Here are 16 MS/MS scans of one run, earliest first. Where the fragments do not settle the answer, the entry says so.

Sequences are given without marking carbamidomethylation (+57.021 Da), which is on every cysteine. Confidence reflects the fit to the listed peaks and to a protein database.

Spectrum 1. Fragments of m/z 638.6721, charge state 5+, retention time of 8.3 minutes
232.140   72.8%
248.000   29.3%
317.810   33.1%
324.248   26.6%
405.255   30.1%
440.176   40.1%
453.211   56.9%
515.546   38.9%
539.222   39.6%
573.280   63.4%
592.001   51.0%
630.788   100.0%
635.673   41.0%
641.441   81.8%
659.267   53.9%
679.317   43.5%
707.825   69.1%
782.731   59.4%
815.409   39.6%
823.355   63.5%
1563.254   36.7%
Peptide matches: none found

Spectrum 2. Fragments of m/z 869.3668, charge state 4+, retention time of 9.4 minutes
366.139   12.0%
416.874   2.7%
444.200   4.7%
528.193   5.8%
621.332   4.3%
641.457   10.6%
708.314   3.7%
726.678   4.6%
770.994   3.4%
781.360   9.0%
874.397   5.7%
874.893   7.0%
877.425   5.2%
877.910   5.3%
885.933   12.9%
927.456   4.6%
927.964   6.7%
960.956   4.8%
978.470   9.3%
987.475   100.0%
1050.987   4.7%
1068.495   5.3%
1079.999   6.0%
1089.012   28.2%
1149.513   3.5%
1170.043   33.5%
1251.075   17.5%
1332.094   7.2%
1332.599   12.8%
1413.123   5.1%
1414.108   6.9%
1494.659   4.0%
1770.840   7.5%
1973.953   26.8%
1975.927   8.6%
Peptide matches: no peptide assigned

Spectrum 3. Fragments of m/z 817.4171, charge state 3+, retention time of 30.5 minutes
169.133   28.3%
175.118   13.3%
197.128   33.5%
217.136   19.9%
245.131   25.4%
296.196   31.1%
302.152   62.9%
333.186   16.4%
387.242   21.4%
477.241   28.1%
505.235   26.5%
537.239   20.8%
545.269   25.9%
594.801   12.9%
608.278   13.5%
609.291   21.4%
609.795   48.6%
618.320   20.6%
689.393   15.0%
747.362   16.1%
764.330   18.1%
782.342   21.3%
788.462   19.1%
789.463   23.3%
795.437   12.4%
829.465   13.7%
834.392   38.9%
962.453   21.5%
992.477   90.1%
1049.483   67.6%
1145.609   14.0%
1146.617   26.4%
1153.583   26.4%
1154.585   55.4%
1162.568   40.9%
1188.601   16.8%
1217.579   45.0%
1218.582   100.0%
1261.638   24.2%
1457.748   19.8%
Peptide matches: no confident match

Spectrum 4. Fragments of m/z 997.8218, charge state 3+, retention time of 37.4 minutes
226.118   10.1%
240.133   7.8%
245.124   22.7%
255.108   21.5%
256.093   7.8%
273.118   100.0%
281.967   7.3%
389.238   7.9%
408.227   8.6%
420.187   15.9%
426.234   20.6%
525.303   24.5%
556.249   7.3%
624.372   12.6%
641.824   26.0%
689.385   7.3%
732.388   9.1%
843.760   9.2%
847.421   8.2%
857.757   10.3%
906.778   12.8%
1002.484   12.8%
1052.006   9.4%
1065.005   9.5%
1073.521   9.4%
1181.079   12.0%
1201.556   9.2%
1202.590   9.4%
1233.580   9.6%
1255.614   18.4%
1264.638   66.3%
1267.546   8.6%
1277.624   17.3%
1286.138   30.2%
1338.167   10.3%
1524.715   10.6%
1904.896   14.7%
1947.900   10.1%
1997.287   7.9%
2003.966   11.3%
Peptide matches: not identified

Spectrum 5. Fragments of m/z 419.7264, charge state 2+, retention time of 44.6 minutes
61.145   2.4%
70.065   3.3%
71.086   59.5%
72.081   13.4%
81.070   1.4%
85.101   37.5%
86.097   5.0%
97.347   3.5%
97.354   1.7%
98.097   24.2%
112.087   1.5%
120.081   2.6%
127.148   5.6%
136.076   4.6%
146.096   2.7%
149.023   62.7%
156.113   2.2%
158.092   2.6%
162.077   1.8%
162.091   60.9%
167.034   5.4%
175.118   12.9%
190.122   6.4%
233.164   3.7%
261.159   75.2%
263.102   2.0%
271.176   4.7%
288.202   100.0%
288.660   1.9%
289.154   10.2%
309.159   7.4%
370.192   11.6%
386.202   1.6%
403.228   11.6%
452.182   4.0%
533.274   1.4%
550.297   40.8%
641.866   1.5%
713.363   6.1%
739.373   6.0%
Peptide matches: unknown

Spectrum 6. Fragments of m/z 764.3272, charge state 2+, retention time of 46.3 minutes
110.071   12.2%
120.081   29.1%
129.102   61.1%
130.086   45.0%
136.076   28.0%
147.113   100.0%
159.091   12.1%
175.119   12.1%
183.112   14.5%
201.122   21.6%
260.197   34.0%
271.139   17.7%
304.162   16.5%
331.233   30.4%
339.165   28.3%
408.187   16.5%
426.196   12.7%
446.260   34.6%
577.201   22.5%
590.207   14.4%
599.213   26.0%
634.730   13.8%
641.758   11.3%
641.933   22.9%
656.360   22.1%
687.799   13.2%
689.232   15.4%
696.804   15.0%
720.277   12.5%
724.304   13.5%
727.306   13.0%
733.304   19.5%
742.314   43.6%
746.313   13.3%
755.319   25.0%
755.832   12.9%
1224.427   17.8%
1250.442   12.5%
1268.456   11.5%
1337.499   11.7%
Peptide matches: no reliable match

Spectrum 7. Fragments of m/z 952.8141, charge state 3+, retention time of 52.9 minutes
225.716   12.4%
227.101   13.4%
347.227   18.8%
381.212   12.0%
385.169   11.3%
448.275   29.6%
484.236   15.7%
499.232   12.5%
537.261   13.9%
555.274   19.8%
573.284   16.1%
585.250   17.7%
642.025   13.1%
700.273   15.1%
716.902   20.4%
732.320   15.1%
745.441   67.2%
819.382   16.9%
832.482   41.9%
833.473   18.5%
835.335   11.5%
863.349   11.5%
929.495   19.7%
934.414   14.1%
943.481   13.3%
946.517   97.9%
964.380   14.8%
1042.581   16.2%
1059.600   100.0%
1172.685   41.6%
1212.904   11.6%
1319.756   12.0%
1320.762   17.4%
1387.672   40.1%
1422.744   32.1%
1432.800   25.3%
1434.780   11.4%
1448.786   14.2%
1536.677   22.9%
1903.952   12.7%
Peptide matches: unassigned

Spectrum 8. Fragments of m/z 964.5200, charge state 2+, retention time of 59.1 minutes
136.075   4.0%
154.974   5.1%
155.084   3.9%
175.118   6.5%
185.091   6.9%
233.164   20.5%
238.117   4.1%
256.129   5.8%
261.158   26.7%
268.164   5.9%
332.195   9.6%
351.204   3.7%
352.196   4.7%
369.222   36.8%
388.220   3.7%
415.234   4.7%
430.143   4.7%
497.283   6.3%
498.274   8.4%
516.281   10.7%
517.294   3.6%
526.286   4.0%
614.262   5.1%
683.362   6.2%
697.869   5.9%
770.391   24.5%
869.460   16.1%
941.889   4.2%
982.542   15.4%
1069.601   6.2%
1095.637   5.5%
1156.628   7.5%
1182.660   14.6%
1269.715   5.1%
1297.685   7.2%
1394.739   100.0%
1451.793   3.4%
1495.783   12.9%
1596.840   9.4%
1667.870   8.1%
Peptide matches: unidentified

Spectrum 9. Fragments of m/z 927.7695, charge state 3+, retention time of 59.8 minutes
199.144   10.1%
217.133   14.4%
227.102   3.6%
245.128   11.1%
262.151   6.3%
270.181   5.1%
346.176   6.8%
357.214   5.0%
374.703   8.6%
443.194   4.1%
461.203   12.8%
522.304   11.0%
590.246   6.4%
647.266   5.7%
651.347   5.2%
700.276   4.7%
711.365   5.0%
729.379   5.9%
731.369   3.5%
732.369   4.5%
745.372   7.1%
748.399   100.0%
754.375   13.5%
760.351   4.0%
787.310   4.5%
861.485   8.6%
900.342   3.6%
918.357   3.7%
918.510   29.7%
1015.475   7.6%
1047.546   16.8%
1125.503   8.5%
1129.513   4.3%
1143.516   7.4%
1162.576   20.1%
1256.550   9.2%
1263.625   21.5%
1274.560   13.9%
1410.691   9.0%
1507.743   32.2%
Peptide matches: no reliable match

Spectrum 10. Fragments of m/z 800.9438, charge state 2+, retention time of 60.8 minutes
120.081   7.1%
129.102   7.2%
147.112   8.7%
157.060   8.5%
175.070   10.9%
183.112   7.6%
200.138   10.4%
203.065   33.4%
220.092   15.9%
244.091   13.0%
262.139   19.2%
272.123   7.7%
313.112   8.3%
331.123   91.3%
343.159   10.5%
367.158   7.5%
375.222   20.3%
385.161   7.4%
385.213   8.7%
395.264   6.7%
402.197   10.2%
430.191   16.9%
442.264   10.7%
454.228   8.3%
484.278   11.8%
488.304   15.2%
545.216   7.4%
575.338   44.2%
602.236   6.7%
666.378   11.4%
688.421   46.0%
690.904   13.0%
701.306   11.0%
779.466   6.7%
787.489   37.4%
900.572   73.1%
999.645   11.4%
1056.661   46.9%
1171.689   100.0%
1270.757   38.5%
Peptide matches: unidentified

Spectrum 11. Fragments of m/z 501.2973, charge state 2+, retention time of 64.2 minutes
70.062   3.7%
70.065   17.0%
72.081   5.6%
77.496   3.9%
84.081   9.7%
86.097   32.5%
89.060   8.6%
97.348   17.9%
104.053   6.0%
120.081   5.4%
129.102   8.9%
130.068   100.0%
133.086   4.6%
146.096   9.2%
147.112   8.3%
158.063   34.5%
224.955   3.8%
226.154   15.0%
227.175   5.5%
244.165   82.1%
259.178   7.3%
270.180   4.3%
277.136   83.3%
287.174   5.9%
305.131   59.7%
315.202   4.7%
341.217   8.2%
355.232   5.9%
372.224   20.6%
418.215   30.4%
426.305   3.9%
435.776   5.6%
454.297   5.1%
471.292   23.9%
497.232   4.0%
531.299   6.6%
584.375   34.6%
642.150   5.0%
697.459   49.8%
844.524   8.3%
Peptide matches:
* FRNILGGPK, probability 0.50
Peak identities: 147.11 = y1 | 244.17 = y2 | 471.29 = y5 | 584.38 = y6 | 418.22 = b3 | 531.30 = b4 | 129.10 = y1-H2O | 226.15 = y2-H2O | 341.22 = NIL internal | 70.07 = immonium P | 84.08 = immonium K-NH3 | 86.10 = immonium L/I | 120.08 = immonium F

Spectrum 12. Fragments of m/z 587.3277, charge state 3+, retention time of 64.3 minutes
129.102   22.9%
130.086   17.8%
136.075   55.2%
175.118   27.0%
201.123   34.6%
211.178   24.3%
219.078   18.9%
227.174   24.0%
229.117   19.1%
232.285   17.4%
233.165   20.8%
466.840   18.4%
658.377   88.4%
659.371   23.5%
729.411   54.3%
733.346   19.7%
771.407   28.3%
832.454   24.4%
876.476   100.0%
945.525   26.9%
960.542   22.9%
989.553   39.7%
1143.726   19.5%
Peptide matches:
* MSPSALAIIFAPCLLR, probability 0.90
Modified residues: only the fixed ones
Molecular formula: C80H134N20O20S2
Monoisotopic mass: 1758.9525 Da
Error: +5.0 ppm
Bonds covered: 6 of 15
Peak identities: 175.12 = y1 | 658.38 = y5 | 729.41 = y6 | 876.48 = y7 | 989.55 = y8 | 219.08 = b2 | 771.41 = b8 | 227.17 = II internal

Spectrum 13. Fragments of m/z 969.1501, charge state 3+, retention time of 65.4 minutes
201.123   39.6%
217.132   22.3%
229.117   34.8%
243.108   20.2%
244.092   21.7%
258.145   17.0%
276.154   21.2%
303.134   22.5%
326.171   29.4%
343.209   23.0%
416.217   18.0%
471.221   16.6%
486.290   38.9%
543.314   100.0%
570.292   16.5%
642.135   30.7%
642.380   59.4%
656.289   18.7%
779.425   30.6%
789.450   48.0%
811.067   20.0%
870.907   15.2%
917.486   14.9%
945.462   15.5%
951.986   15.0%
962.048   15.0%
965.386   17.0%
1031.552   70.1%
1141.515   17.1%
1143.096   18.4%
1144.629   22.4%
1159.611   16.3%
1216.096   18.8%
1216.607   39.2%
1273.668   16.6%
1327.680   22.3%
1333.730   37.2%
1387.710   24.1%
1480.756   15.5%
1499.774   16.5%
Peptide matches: none found

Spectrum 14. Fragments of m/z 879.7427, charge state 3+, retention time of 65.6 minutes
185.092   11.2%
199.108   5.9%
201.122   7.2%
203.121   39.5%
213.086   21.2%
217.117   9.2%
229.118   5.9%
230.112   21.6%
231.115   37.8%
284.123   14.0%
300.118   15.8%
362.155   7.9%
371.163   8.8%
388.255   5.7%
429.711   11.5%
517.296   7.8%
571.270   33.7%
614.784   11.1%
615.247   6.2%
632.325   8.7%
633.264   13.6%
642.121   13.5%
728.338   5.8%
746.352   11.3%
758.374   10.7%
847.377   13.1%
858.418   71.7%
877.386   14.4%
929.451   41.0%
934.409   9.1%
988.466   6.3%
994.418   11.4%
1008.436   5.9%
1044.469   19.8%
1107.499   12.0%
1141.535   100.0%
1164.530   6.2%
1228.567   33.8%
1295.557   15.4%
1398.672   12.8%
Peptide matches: unidentified

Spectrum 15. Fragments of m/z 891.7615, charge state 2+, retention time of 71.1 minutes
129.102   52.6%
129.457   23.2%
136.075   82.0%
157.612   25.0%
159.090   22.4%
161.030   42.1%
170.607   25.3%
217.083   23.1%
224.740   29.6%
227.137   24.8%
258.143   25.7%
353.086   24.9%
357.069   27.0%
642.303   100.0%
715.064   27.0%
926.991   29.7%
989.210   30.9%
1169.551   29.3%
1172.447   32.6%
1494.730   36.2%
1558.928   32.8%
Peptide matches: unassigned

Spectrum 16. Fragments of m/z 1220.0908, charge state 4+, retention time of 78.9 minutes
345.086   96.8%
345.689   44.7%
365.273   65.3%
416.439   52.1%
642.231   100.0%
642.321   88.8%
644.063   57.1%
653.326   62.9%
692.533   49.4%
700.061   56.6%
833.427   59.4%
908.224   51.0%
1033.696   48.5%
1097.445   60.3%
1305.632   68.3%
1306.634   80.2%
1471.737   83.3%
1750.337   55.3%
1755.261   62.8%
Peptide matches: no confident match

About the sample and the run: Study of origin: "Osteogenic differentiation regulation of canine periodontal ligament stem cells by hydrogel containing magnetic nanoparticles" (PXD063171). The sample was prepared from Canis lupus lupus. Conditions of this sample: material: periodontal ligament stem cells. For digestion, trypsin was used. The data come from Q Exactive.